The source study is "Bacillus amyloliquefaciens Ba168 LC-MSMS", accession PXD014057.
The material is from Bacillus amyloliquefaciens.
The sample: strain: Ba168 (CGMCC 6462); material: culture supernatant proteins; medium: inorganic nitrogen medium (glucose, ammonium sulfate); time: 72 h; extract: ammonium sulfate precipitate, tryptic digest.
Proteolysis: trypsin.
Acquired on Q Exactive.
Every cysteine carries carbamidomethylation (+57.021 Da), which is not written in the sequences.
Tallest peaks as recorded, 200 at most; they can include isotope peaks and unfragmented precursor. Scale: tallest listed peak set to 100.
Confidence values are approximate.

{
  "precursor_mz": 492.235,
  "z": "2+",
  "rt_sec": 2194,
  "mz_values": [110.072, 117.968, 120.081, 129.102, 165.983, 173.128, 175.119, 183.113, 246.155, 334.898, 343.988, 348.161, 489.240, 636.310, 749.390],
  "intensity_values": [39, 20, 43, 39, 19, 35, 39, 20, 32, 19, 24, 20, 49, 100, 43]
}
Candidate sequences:
#1 M[Oxidation]SIFNEAR - 99%
Calculated mass: 982.4542 Da
Intensity explained: 60%
Order taken from the database: M1-S2, N5-E6
Peak identities: 120.081 -> immonium F | 175.119 -> y1 | 246.155 -> y2 | 348.161 -> b3 | 489.240 -> y4 | 636.310 -> y5 | 749.390 -> y6